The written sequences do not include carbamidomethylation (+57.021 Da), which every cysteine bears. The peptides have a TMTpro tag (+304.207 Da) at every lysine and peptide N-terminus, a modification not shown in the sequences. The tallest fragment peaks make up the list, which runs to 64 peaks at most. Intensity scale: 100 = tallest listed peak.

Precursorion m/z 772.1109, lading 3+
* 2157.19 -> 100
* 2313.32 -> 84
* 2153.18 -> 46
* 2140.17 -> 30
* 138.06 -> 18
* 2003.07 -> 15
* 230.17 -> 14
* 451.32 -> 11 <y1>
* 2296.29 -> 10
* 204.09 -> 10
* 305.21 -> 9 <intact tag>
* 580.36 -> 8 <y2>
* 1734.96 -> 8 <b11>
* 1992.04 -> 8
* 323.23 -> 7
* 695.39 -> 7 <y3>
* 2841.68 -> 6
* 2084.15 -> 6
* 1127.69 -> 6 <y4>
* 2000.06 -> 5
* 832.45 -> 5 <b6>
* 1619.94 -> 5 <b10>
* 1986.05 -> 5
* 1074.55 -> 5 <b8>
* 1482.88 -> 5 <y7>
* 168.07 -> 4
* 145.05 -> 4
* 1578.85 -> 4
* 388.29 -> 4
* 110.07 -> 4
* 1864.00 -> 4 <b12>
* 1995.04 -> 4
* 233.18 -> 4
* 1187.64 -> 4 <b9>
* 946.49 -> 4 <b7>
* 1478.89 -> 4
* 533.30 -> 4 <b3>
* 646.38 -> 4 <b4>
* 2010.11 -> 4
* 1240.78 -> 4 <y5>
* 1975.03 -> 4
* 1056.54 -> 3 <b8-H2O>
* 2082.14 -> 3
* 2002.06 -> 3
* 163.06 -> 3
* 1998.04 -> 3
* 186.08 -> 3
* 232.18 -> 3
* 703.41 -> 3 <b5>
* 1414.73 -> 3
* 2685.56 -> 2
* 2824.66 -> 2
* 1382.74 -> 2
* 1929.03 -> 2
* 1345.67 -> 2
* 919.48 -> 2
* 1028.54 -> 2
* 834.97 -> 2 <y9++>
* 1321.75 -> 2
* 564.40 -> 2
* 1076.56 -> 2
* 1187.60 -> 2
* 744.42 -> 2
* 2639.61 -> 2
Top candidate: GGNLGENQIKDEK (99%)
Formula: C81[13C]21H171N21[15N]6O32
Calculated monoisotopic mass: 2313.3110 Da
Explained intensity: 18%
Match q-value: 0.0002

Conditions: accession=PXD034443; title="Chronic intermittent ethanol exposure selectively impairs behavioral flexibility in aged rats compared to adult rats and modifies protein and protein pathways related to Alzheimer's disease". Sampled organism(s): Rattus norvegicus. Experimental condition: material: hippocampus; time: young adult (8 weeks old at start); tmt mix: ethanol gavage and water gavage rats; fraction: 1. Protein digestion was performed with trypsin. Instrument of acquisition: Q Exactive HF.